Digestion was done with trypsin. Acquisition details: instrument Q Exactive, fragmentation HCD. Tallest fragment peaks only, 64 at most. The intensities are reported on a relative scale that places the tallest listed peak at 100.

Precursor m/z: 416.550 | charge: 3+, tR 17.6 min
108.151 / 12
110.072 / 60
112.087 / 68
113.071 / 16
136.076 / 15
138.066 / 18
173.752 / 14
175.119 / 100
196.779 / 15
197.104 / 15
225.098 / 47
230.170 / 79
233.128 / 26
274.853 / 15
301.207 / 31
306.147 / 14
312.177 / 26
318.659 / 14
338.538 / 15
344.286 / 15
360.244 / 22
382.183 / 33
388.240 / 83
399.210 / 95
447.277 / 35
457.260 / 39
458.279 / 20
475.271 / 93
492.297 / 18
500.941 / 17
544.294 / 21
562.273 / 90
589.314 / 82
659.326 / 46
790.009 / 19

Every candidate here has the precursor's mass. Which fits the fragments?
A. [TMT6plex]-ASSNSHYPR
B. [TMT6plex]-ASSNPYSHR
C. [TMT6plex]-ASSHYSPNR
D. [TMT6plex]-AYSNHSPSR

Candidate B: [TMT6plex]-ASSNPYSHR. In terms of matched b and y ions, the counts are 6 for A, 9 for B, 5 for C and 2 for D.

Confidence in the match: 0.99
Fragment assignments: immonium H (110.07), immonium R-NH3 (112.09), immonium Y (136.08), y1 (175.12), internal-SH-CO (197.10), internal-SH (225.10), cleaved tag (230.17), b1 (301.21), y2 (312.18), a2 (360.24), y3-NH3 (382.18), b2 (388.24), y3 (399.21), a3 (447.28), b3-H2O (457.26), b3 (475.27), y4 (562.27), b4 (589.31), y5 (659.33)